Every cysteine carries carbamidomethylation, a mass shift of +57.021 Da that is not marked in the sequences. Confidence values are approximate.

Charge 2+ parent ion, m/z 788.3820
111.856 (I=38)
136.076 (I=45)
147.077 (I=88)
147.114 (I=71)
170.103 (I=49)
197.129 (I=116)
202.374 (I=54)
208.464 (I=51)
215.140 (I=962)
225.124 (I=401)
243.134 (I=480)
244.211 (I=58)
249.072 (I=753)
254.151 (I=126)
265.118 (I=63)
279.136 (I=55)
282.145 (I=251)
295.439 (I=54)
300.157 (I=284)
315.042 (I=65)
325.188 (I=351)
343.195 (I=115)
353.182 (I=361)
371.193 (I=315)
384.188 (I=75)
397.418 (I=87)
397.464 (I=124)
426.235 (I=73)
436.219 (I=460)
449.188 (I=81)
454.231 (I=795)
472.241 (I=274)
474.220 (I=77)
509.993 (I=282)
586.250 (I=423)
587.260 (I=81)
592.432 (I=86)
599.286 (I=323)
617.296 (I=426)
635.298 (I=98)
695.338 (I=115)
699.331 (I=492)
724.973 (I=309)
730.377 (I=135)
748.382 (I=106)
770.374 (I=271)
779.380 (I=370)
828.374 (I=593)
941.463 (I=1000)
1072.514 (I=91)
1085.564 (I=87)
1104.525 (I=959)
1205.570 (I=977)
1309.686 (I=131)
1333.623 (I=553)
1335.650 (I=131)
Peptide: ELGATYLELHSLDD - 0.99
PTMs: none; Cleavages seen: 10 of 13; Protein's organism: Homo sapiens; Measured neutral mass: 1574.749 Da; Residues whose order the peaks leave open: E1-L2, S11-L12
Fragment assignments: {"136.076": "imm. Y", "215.140": "a2", "225.124": "b2-H2O", "243.134": "b2", "249.072": "y2", "265.118": "internal-TY", "282.145": "b3-H2O", "300.157": "b3", "343.195": "a4", "353.182": "b4-H2O", "371.193": "b4", "449.188": "y4", "454.231": "b5-H2O", "472.241": "b5", "586.250": "y5", "617.296": "b6-H2O", "635.298": "b6", "699.331": "y6", "730.377": "b7-H2O", "748.382": "b7", "779.380": "precursor-H2O(2+)", "828.374": "y7", "941.463": "y8", "1104.525": "y9", "1205.570": "y10", "1309.686": "b12-H2O", "1333.623": "y12"}

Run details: The specimen is from Homo sapiens. Fragmentation type: HCD.